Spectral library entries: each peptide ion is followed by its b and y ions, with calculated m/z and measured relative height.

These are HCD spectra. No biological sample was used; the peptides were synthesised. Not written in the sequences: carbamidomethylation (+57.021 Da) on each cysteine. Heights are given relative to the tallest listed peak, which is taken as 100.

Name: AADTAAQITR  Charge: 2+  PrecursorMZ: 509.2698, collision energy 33
143.08 41 b(2)
175.12 15 y(1)
258.11 23 b(3)
276.17 13 y(2)
359.16 18 b(4)
380.72 2 y(7)++
389.25 18 y(3)
430.19 8 b(5)
501.23 1 b(6)
517.31 33 y(4)
588.35 100 y(5)
659.38 74 y(6)
760.43 52 y(7)
875.46 80 y(8)
946.50 6 y(9)

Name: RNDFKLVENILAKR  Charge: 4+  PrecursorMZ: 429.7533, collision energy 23
244.17 8 y(4)++
374.25 28 y(3)
386.18 60 b(3)
387.72 4 b(6)++
395.26 4 y(10)+++
422.26 8 y(7)++
444.28 100 y(11)+++
471.79 16 y(8)++
487.34 24 y(4)
501.77 4 b(8)++
528.33 32 y(9)++
533.25 12 b(4)
558.79 16 b(9)++
615.34 8 b(10)++

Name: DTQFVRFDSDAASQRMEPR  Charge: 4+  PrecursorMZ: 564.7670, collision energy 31
175.12 7 y(1)
217.08 15 b(2)
272.17 64 y(2)
345.14 5 b(3)
452.23 5 y(7)++
487.75 9 y(8)++
492.21 2 b(4)
523.26 33 y(9)++
532.25 3 y(4)
548.76 3 b(9)++
555.93 22 y(14)+++
580.78 8 y(10)++
588.95 38 y(15)+++
624.29 18 y(11)++
637.98 100 y(16)+++
680.66 79 y(17)+++
681.81 5 y(12)++
714.34 2 y(18)+++
755.34 6 y(13)++

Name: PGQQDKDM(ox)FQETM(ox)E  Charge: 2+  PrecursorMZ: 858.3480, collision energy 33
148.06 8 y(1)
155.08 11 b(2)
283.14 50 b(3)
295.10 100 y(2)
385.18 2 b(7)++
396.14 58 y(3)
411.20 33 b(4)
458.70 2 b(8)++
525.19 3 y(4)
526.23 50 b(5)
532.23 3 b(9)++
596.26 9 b(10)++
653.24 9 y(5)
654.32 25 b(6)
660.78 12 b(11)++
711.30 10 b(12)++
769.35 21 b(7)
781.31 4 y(12)++
784.82 4 b(13)++
800.31 4 y(6)
809.82 2 y(13)++
916.38 10 b(8)
1063.45 12 b(9)
1191.51 13 b(10)
1305.50 2 y(10)
1320.55 11 b(11)
1421.60 3 b(12)

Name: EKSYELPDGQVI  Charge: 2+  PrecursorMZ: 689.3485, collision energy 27
132.10 15 y(1)
231.17 43 y(2)
258.14 4 b(2)
345.18 2 b(3)
508.24 8 b(4)
510.24 3 b(9)++
574.27 31 b(10)++
623.80 27 b(11)++
628.33 97 y(6)
637.28 19 b(5)
741.41 26 y(7)
750.37 67 b(6)
847.42 3 b(7)
962.45 13 b(8)
1019.47 10 b(9)
1120.55 4 y(10)
1147.53 100 b(10)
1246.59 17 b(11)

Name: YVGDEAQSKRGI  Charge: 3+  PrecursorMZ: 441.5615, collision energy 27
263.14 5 b(2)
345.22 2 y(3)
380.23 7 y(7)++
444.75 13 y(8)++
473.32 2 y(4)
502.26 5 y(9)++
530.77 100 y(10)++
560.35 10 y(5)
580.31 25 y(11)++
688.41 9 y(6)
759.45 6 y(7)
888.49 1 y(8)

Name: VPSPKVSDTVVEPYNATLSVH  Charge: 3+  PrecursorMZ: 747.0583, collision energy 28
156.08 24 y(1)
197.13 4 b(2)
255.15 4 y(2)
284.16 4 b(3)
342.18 14 y(3)
452.73 2 y(8)++
455.26 12 y(4)
456.25 16 b(9)++
501.26 89 y(9)++
505.78 30 b(10)++
509.31 3 b(5)
555.31 14 b(11)++
556.31 21 y(5)
565.78 2 y(10)++
608.38 4 b(6)
619.83 9 b(12)++
627.35 12 y(6)
668.36 2 b(13)++
695.41 2 b(7)
741.39 25 y(7)
810.44 11 b(8)
904.45 16 y(8)
911.48 35 b(9)
1001.51 100 y(9)
1010.55 66 b(10)
1042.55 3 b(20)++
1109.62 20 b(11)
1130.55 17 y(10)
1229.62 10 y(11)
1238.66 29 b(12)

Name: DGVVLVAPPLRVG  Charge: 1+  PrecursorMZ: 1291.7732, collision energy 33
272.12 9 b(3)
331.21 3 y(3)
371.19 12 b(4)
484.28 19 b(5)
583.34 8 b(6)
638.40 33 y(6)
654.38 5 b(7)
709.44 10 y(7)
751.43 2 b(8)
808.50 3 y(8)
921.59 3 y(9)
1117.67 9 b(11)
1176.75 100 y(12)
1216.74 4 b(12)